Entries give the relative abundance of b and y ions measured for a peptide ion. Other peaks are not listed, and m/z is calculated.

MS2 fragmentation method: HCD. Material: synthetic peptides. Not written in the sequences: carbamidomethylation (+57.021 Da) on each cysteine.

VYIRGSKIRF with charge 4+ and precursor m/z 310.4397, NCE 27
166.0863 (2) y1
218.1394 (2) y3^2+
282.1868 (1) y4^2+
322.1874 (15) y2
326.2065 (25) y8^3+
354.2136 (2) y6^2+
380.5610 (83) y9^3+
432.2641 (33) y7^2+
435.2714 (40) y3
488.8062 (100) y8^2+
563.3664 (6) y4
707.4199 (4) y6

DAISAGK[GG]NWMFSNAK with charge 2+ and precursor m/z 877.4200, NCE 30
147.1128 (16) y1
187.0713 (43) b2
218.1499 (17) y2
300.1554 (53) b3
332.1928 (31) y3
387.1874 (28) b4
419.2249 (68) y4
458.2245 (21) b5
566.2933 (80) y5
620.3006 (15) y9^2+
648.8113 (28) y10^2+
684.3299 (25) y11^2+
697.3338 (66) y6
727.8459 (82) y12^2+
757.3839 (11) b7
784.3879 (33) y13^2+
819.9065 (9) y14^2+
871.4268 (9) b8
883.4131 (46) y7
997.4560 (95) y8
1057.5061 (7) b9
1188.5466 (7) b10
1239.5939 (24) y9
1296.6154 (100) y10
1367.6525 (49) y11
1454.6844 (81) y12

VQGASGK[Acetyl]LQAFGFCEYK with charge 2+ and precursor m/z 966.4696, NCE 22
147.1128 (13) y1
228.1343 (38) b2
285.1557 (21) b3
310.1761 (22) y2
356.1928 (20) b4
439.2187 (13) y3
443.2249 (17) b5
500.2463 (5) b6
599.2494 (29) y4
670.3519 (30) b7
746.3178 (13) y5
783.4359 (39) b8
803.3392 (91) y6
824.3954 (4) y14^2+
852.9061 (100) y15^2+
911.4945 (34) b9
916.9354 (49) y16^2+
950.4077 (73) y7
982.5316 (40) b10
1021.4448 (80) y8
1129.6000 (37) b11
1149.5034 (90) y9
1186.6215 (7) b12
1262.5874 (82) y10
1333.6899 (14) b13
1432.6930 (16) y11
1489.7144 (41) y12
1576.7465 (55) y13
1622.7632 (6) b15
1647.7836 (5) y14
1704.8051 (34) y15
1785.8265 (5) b16

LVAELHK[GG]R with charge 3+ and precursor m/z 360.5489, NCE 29
175.1190 (48) y1
213.1598 (13) b2
277.6615 (53) y3^2+
334.2036 (45) y4^2+
398.7249 (20) y5^2+
417.2568 (59) y2
434.2434 (87) y6^2+
483.7776 (23) y7^2+
554.3157 (100) y3
667.3998 (67) y4
796.4424 (36) y5
867.4796 (23) y6

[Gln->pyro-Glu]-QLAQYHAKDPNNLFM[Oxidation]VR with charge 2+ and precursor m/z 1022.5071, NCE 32
175.1190 (32) y1
274.1874 (11) y2
296.1605 (28) b3
421.2228 (6) y3
424.2191 (83) b4
568.2912 (8) y4
587.2824 (29) b5
625.3215 (2) y10^2+
660.8401 (2) y11^2+
681.3752 (4) y5
724.3413 (95) b6
729.3695 (24) y12^2+
738.8651 (3) b13^2+
795.3784 (48) b7
810.9012 (6) y13^2+
812.3994 (5) b14^2+
874.9305 (2) y14^2+
909.4611 (3) y7
910.4490 (3) y15^2+
923.4734 (29) b8
1006.5139 (100) y8
1038.5004 (86) b9
1121.5408 (23) y9
1249.6357 (19) y10
1320.6729 (21) y11
1363.6389 (2) b12
1457.7318 (8) y12
1476.7230 (3) b13
1620.7952 (2) y13

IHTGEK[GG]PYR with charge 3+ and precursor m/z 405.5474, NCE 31
175.1190 (16) y1
218.1212 (18) y3^2+
251.1503 (33) b2
338.1823 (14) y2
339.1901 (4) y4^2+
352.1979 (6) b3
409.2194 (2) b4
435.2350 (100) y3
538.2620 (8) b5
551.2755 (1) y8^2+
677.3729 (2) y4
806.4155 (3) y5
863.4370 (3) y6

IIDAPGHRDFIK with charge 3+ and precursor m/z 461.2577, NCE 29
147.1128 (11) y1
227.1754 (9) b2
260.1969 (3) y2
342.2024 (2) b3
407.2653 (5) y3
436.7405 (1) y7^2+
485.2669 (51) y8^2+
520.7855 (41) y9^2+
561.7881 (3) b10^2+
578.2989 (100) y10^2+
634.8409 (48) y11^2+
872.4737 (2) y7
969.5265 (4) y8

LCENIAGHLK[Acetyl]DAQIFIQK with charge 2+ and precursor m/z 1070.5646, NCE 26
147.1128 (22) y1
275.1714 (60) y2
388.2554 (72) y3
517.2075 (60) b4
535.3239 (98) y4
746.8643 (87) b13^2+
755.9225 (20) y13^2+
803.4063 (100) b14^2+
847.5036 (54) y7
869.4860 (19) y15^2+
876.9406 (55) b15^2+
895.4091 (49) b8
933.4825 (27) b16^2+
934.0073 (59) y16^2+
962.5306 (20) y8
1008.4931 (65) b9
1132.6361 (28) y9
1178.5986 (57) b10
1245.7201 (38) y10
1293.6256 (30) b11
1364.6627 (29) b12
1382.7791 (50) y11
1439.8005 (91) y12
1492.7213 (28) b13
1510.8376 (79) y13
1605.8053 (77) b14
1752.8738 (50) b15
1865.9579 (29) b16

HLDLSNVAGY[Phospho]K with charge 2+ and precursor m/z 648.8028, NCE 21
147.1128 (19) y1
251.1503 (80) b2
366.1772 (17) b3
447.1639 (9) y3
479.2613 (7) b4
518.2010 (9) y4
617.2695 (9) y5
779.4046 (9) b7
818.3444 (22) y7
850.4418 (17) b8
931.4285 (24) y8
1046.4554 (100) y9
1150.4929 (6) b10
1159.5394 (25) y10

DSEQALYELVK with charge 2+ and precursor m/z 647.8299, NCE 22
147.1128 (45) y1
203.0663 (27) b2
246.1812 (24) y2
332.1089 (28) b3
359.2653 (19) y3
460.1674 (39) b4
482.2791 (17) y8^2+
488.3079 (44) y4
531.2045 (57) b5
546.8004 (29) y9^2+
590.3164 (7) y10^2+
644.2886 (29) b6
651.3712 (100) y5
764.4553 (81) y6
807.3519 (8) b7
835.4924 (96) y7
936.3945 (5) b8
963.5510 (46) y8
1049.4786 (8) b9
1092.5935 (10) y9
1148.5470 (8) b10

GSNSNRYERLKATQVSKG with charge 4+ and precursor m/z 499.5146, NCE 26
145.0608 (19) b2
204.1343 (12) y2
259.6503 (3) y5^2+
291.1663 (16) y3
390.2347 (31) y4
493.2551 (41) b13^3+
518.2933 (12) y5
550.6409 (6) y14^3+
568.9641 (6) b15^3+
579.6516 (31) y15^3+
597.9747 (12) b16^3+
617.6659 (100) y16^3+
640.6730 (6) b17^3+
646.6766 (6) y17^3+
653.3365 (9) b11^2+
688.8551 (12) b12^2+
739.3790 (6) b13^2+
803.4083 (6) b14^2+